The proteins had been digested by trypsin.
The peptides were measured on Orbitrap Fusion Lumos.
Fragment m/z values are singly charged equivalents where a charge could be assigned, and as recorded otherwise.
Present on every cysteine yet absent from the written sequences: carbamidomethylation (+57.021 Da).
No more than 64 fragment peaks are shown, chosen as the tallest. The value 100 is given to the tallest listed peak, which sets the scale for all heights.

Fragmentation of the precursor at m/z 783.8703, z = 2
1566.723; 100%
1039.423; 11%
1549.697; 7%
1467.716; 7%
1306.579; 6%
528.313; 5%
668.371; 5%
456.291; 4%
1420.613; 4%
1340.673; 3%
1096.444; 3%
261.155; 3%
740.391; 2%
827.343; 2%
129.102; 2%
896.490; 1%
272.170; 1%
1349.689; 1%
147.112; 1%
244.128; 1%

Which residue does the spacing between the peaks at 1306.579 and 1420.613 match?
The difference is 114.034, which corresponds to asparagine (N), residue mass 114.043.

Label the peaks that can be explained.
y1 147.112
y2 261.155
y5 528.313
y7 740.391
y8 896.490
y12 1340.673
b7 827.343
b9 1039.423
b10 1096.444
b12 1306.579
b13 1420.613
y1-18 129.102
y2-17 244.128
p 1566.723

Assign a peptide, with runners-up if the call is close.
(-17.03)-QDANCVRPDGPLNK
Est. probability: 99%
Close rivals: -

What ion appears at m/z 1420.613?
The peak at m/z 1420.613 is the ion b13, which here means the first 13 residues (QDANCVRPDGPLN), charge 1+.

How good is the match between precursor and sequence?
The m/z should be 783.8701 in theory, so the error is +0.3 ppm.

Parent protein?
Receptor-type tyrosine-protein phosphatase C (Ptprc, P06800), residues 1244 to 1257 (not unique: other genes encoding it, 1).